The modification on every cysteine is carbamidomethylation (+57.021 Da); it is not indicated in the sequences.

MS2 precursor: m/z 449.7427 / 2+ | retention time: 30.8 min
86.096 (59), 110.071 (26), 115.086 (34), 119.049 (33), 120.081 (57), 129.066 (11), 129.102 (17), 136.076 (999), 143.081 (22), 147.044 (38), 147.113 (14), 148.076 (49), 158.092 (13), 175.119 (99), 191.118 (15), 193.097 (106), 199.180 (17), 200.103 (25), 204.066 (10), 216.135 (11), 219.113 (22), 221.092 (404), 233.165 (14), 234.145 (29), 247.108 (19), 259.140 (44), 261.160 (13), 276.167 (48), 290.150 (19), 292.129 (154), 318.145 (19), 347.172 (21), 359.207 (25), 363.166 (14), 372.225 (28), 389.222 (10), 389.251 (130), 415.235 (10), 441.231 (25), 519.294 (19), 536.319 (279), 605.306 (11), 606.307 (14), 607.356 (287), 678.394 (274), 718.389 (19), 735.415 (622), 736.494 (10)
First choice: YGAAFLTR (confidence 0.99)
Mods: none
Chemical formula: C42H63N11O11
Error: -0.0 ppm
Intensity explained: 92%
Cleavages seen: 7 of 7
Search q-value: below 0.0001
Neutral mass: 897.471 Da
Stretches of unproven order: none
Fragment annotation: {"175.119": "y1", "276.167": "y2", "389.251": "y3", "536.319": "y4", "607.356": "y5", "678.394": "y6", "735.415": "y7", "221.092": "b2", "292.129": "b3", "363.166": "b4", "158.092": "y1-NH3", "259.140": "y2-NH3", "372.225": "y3-NH3", "519.294": "y4-NH3", "718.389": "y7-NH3", "359.207": "y7-H2O++", "605.306": "b6-H2O", "193.097": "a2", "441.231": "precursor-NH3++", "115.086": "int. AA-CO", "129.066": "int. GA", "143.081": "int. AA", "191.118": "int. AF-CO", "200.103": "int. GAA", "219.113": "int. AF", "233.165": "int. FL-CO", "261.160": "int. FL", "290.150": "int. AAF", "347.172": "int. GAAF", "86.096": "Imm-L/I", "120.081": "Imm-F", "136.076": "Imm-Y"}

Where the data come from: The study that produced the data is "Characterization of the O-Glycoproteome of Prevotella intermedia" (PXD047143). The origin of the sample is Prevotella intermedia ATCC 25611 = DSM 20706. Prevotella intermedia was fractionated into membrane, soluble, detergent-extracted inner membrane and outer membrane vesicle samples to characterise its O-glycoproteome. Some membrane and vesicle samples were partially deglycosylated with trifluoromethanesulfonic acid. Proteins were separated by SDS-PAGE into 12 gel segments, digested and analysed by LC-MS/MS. Conditions of this sample: strain: ATCC 25611. Proteins were subjected to digestion with trypsin. Acquisition was done on Orbitrap Fusion Lumos.